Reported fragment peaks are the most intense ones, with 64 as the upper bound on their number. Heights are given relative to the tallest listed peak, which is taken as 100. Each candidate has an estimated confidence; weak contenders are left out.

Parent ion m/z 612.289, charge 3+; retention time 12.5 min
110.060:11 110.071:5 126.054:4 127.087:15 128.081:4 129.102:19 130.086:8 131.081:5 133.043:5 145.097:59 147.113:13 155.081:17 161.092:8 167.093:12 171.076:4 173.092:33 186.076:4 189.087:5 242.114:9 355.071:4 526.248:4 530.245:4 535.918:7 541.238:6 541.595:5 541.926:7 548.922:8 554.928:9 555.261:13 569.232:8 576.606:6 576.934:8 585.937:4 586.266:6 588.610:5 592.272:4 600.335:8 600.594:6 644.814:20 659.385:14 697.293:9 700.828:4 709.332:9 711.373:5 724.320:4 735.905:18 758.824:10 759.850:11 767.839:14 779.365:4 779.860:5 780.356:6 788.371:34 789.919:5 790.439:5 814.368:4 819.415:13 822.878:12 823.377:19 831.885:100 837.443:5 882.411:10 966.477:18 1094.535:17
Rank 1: ATSGTEH(cam)QFC(cam)GGRLEK
Estimated probability: 0.90
Modifications: carbamidomethylation on H7 and carbamidomethylation on C10 | Matched intensity: 67% | Backbone bonds with an ion: 11 of 15 | Protein: Procollagen C-endopeptidase enhancer 1 (PCOLCE, Q15113) | Location: 150-165 | Observed mass: 1833.845 Da | Order not fixed by the main ion series: G4-T5, G11-L14
Peak annotations: 147.113 is y1, 659.385 is y6, 819.415 is y7, 966.477 is y8, 1094.535 is y9, 644.814 is y10++, 709.332 is y11++, 788.371 is y13++, 831.885 is y14++, 554.928 is y14+++, 882.411 is y15++, 588.610 is y15+++, 173.092 is b2, 780.356 is b14++, 129.102 is y1-H2O, 130.086 is y1-NH3, 700.828 is y11-NH3++, 779.365 is y13-H2O++, 779.860 is y13-NH3++, 822.878 is y14-H2O++, 823.377 is y14-NH3++, 155.081 is b2-H2O, 242.114 is b3-H2O, 145.097 is a2, 161.092 is internal TS-CO, 171.076 is internal TS-H2O, 189.087 is internal TS, 110.071 is Imm-H, 133.043 is Imm-C(cam), 555.261 is y14+++ isotope

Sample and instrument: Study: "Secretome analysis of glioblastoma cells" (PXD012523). Species sampled: Homo sapiens. The proteins underwent trypsin digestion. Peptides were fragmented with HCD and the spectra were recorded on Q Exactive.